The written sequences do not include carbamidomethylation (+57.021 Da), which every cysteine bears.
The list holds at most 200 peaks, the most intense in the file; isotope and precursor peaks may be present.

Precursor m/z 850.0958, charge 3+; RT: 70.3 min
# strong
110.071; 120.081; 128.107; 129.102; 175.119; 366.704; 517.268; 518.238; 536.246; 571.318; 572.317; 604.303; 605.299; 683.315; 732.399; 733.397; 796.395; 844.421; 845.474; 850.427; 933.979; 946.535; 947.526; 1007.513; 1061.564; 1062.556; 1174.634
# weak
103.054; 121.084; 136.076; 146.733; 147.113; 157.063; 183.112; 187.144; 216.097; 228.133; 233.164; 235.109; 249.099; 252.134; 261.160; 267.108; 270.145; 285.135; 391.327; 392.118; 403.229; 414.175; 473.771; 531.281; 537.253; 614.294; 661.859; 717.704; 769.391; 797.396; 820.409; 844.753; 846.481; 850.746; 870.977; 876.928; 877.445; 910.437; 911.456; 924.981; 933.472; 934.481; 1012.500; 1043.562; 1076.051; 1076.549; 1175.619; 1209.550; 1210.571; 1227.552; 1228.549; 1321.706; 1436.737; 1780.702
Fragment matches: Imm-F (120.081) | y1 (175.119) | y5 (604.303) | y6 (732.399) | y9 (1061.564) | Imm-H (110.071) | y8 (946.535) | b5 (683.315) | b17-H2O++ (1007.513) | b4 (536.246) | a1 (128.107) | parent-NH3+++ (844.421) | y6 isotope (733.397) | y7 (845.474) | b4-H2O (518.238) | y10 (1174.634) | y4 (517.268) | y6++ (366.704) | b6 (796.395) | internal FL-CO (233.164) | internal EH (267.108) | b10 isotope (1228.549) | y7 isotope (846.481) | b4 isotope (537.253) | b10 (1227.552) | y16++ (933.472) | internal HF (285.135) | b2-H2O (252.134) | b2 (270.145) | y8++ (473.771) | internal EHF (414.175) | parent-NH3+++ isotope (844.753) | y9++ (531.281) | b10-H2O (1209.550) | internal NT (216.097) | y11 (1321.706) | b7 (910.437) | b6 isotope (797.396) | y15++ (876.928) | y12 (1436.737) | b10++ (614.294) | y16-NH3++ (924.981) | y9-H2O (1043.562) | internal EH-H2O (249.099) | internal LN (228.133) | y13++ (769.391) | internal FL (261.160) | Imm-F isotope (121.084) | y3 (403.229)
Shortlist: {"[Acetyl]-LNEHFLNTTDFLDTIKSNLDR": 0.75, "something else": 0.25}
Measured neutral mass: 2547.266 Da

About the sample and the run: The sample was sourced from Homo sapiens. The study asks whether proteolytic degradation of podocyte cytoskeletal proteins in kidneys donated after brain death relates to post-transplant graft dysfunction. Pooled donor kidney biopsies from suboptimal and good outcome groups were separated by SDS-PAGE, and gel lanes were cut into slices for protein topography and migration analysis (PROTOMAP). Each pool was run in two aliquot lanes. The sample: run type: fraction series; material: kidney cortex biopsy, pooled; fraction: gel slice 15. Digestion of the proteins employed trypsin. Instrument of acquisition: Q Exactive HF.